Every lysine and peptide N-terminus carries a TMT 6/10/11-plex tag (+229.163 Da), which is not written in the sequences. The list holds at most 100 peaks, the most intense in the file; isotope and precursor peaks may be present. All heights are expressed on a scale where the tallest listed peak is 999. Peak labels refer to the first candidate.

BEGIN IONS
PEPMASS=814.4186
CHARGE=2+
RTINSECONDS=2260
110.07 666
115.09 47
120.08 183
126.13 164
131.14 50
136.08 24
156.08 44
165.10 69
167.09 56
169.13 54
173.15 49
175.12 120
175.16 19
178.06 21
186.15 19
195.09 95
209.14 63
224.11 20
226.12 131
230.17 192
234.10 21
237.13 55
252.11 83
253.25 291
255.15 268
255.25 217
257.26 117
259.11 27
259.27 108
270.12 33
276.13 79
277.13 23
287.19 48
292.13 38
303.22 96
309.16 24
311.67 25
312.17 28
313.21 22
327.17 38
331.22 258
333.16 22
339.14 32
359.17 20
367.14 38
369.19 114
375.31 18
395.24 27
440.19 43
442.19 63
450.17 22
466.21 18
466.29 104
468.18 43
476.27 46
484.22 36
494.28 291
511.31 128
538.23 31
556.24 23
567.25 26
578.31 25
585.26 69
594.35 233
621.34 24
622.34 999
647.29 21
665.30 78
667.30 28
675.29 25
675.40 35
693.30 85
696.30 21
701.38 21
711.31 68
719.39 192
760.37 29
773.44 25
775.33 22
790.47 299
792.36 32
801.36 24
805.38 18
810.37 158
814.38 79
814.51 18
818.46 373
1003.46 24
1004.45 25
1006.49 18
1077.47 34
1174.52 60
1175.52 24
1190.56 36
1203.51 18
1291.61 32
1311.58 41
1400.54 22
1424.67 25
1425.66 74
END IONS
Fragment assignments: 255.15 (y2 +HV), 312.17 (y3 +G), 369.19 (y4 +G), 484.22 (y5 +D), 585.26 (y6 +T), 810.37 (y8 +PQ), 1006.49 (y10 +PV), 331.22 (b1 +T), 494.28 (b2 +Y), 622.34 (b3 +Q), 719.39 (b4 +P), 818.46 (b5 +V), 237.13 (y2-H2O), 466.21 (y5-H2O), 567.25 (y6-H2O), 696.30 (y7-NH3), 792.36 (y8-H2O), 476.27 (b2-H2O), 701.38 (b4-H2O), 303.22 (a1), 466.29 (a2), 594.35 (a3), 790.47 (a5), 167.09 (internal-GH-CO), 195.09 (internal-GH), 226.12 (internal-QP), 252.11 (internal-GGH), 292.13 (internal-YQ), 309.16 (internal-PQT-H2O), 327.17 (internal-PQT), 367.14 (internal-DGGH), 442.19 (internal-PQTD), 556.24 (internal-PQTDGG), 110.07 (Imm-H), 136.08 (Imm-Y), 230.17 (intact tag), 126.13 (reporter), 131.14 (reporter)
Candidate: TYQPVPQTDGGHV
Estimated probability: 0.99
Runners-up: n/a
Precursor mass error: +1.3 ppm | Share of listed intensity explained: 64% | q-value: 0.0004 | From protein: Uncharacterized protein (KIW84_043309, A0A9D4XH58) | Taxon: Pisum sativum | Order not fixed by the main ion series: P6-Q7, H12-V13

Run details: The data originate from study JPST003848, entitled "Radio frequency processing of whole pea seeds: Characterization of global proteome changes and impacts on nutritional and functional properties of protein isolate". Source organism: Lathyrus oleraceus subsp. oleraceus. The sample: material: seed protein isolate. Peptides were generated by digestion with trypsin. These spectra were measured on Q Exactive.